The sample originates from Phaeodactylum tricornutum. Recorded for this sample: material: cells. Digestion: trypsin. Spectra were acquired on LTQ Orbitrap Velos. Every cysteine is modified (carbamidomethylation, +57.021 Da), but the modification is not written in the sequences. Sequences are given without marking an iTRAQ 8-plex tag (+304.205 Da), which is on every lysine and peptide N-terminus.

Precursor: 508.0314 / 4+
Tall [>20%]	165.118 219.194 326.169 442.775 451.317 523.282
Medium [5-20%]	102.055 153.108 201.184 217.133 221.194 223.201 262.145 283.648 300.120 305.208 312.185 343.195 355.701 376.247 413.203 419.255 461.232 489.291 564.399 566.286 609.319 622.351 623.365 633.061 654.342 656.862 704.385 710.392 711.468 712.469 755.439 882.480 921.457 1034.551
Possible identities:
#1 AM[+15.9949]VPSDILTASN[+0.9840]GK (95%)
Modified residues: oxidation on M2 and deamidation on N12 | Formula: C73[13C]14H149N21[15N]2O29S | Calculated monoisotopic mass: 2028.1023 Da | Precursor error: -2.8 ppm | Matched intensity: 32% | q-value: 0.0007 | From protein: Cytosol aminopeptidase domain-containing protein (PTTT1_LOCUS52134, A0A8J9XCY1) | Location: 271-284 | Taxon: Phaeodactylum tricornutum
Annotation:
451.317	y1
623.365	y3
312.185	y3 2+
710.392	y4
355.701	y4 2+
882.480	y6
704.385	y11 2+
376.247	b1
523.282	b2
622.351	b3
921.457	b6
1034.551	b7
300.120	internal PSD
413.203	internal PSDI